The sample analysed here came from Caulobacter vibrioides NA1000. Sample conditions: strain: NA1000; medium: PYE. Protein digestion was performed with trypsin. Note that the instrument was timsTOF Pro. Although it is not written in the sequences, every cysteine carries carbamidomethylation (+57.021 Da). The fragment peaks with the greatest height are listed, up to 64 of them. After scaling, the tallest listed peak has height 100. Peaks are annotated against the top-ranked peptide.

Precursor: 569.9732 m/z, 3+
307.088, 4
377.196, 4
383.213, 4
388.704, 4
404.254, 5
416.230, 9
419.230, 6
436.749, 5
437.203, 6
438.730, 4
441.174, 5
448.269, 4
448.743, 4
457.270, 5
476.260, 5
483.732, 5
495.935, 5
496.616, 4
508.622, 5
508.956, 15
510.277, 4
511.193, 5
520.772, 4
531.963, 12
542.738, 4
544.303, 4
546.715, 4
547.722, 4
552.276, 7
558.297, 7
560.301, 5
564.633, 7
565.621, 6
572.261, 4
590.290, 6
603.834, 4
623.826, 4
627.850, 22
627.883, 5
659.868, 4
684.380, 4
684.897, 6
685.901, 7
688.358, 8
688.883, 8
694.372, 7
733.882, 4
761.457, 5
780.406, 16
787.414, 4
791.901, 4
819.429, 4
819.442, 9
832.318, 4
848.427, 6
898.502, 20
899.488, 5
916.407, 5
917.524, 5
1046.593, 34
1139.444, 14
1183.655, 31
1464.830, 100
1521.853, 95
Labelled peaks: y6 (694.372), y9 (1046.593), y10 (1183.655), y11^2+ (627.850), y12^2+ (684.380), y13 (1464.830), y14 (1521.853)
What it could be:
1. DAGPLAHPVRPSSYLK (prob. 0.90)
Calculated monoisotopic mass: 1706.9104 Da
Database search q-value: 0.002
Protein match: Aminopeptidase N (pepN, P37893)
Protein positions: 358-373
Measured neutral mass: 1706.898 Da
Specificity: one end was not made by the enzyme
Order not shown by the fragments: D1-A2, P8-R10, P11-K16